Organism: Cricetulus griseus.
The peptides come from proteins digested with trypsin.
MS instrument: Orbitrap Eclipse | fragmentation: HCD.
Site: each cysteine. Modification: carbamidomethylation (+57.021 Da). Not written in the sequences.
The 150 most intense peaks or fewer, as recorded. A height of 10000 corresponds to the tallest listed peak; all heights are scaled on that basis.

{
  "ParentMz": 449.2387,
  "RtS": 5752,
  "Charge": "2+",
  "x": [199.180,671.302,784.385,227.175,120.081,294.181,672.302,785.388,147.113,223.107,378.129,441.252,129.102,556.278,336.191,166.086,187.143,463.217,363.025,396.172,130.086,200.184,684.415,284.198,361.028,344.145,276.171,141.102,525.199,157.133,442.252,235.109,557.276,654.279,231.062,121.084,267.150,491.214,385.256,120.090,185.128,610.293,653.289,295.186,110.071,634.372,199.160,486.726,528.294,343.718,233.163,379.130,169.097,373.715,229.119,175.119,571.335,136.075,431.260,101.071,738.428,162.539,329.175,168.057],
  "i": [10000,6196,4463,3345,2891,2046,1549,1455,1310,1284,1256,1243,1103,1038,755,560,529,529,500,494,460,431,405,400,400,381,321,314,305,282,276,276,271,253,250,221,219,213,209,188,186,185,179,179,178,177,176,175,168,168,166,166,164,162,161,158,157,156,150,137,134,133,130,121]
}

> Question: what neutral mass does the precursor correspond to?
896.463 Da; that is (m/z − 1.00728) times 2.

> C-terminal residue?
K (lysine).

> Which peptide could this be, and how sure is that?
LLDDFFK (prob. 99%)

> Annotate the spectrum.
147.11: y1
294.18: y2
441.25: y3
556.28: y4
671.30: y5
784.39: y6
227.18: b2
129.10: y1-H2O
130.09: y1-NH3
276.17: y2-H2O
653.29: y5-H2O
654.28: y5-NH3
199.18: a2
229.12: LD internal
231.06: DD internal
344.15: LDD internal
378.13: DDF internal
491.21: LDDF internal
525.20: DDFF internal
120.08: imm(F)
121.08: imm(F) M+1
200.18: a2 M+1
295.19: y2 M+1
379.13: DDF internal M+1
442.25: y3 M+1
557.28: y4 M+1
672.30: y5 M+1
785.39: y6 M+1

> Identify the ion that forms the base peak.
m/z 199.180 represents a2, namely the first 2 residues (LL), charge 1+, minus CO.

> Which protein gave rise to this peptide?
6-phosphogluconate dehydrogenase, decarboxylating (Pgd, A0A8C2LHM0), residues 390 to 396 (other genes whose proteins hold it: 1).